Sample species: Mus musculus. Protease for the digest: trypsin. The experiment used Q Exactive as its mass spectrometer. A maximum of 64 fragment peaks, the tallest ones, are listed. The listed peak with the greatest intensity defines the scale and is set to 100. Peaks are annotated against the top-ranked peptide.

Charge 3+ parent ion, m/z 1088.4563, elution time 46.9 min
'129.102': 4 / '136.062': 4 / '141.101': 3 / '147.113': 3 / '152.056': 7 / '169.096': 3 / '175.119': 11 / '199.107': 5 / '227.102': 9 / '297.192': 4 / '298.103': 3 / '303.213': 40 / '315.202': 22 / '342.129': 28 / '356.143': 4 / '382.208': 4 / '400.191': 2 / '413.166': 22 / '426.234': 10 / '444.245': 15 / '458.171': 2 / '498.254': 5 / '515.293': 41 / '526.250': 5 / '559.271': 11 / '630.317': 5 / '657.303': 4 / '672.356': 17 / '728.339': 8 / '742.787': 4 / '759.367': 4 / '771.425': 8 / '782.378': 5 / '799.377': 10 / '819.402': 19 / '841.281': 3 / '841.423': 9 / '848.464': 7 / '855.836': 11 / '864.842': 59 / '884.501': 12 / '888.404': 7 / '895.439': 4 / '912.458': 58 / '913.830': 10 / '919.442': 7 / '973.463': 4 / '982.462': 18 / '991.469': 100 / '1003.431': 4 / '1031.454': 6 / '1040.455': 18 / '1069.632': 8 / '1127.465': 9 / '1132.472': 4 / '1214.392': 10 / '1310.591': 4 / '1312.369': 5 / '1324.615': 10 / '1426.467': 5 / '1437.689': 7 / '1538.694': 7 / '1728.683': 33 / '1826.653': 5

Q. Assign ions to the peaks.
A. 175.12: y1+ +R, 303.21: y2+ +K, 515.29: y4+ +PD, 630.32: y5+ +D, 759.37: y6+ +E, 888.40: y7+ +E, 1003.43: y8+ +D, 1132.47: y9+ +E, 1826.65: y15+, 913.83: y15++, 169.10: b2+ +AP, 728.34: b7+, 799.38: b8+ +A, 912.46: b9+ +I, 1324.62: b13+, 1437.69: b14+ +I, 1728.68: y15-H3PO4+, 864.84: y15-H3PO4++, 1127.47: y20-H3PO4++, 848.46: b9-CH4SO+, 895.44: b9-NH3+, 141.10: a2+, 199.11: internal PE-CO, 227.10: internal PE, 342.13: internal PED, 356.14: internal PEE, 382.21: internal PGVQ, 413.17: internal PEDA, 526.25: internal PEDAI, 657.30: internal PGVQM(ox)Q

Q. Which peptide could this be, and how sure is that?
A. APGVQM(ox)QAIPEDAIPEES(ph)GDEDEEDPDKR
Probability correct: 98%
Competing matches: n/a

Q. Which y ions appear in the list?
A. y1, y2, y4, y5, y6, y7, y8, y9 and y15.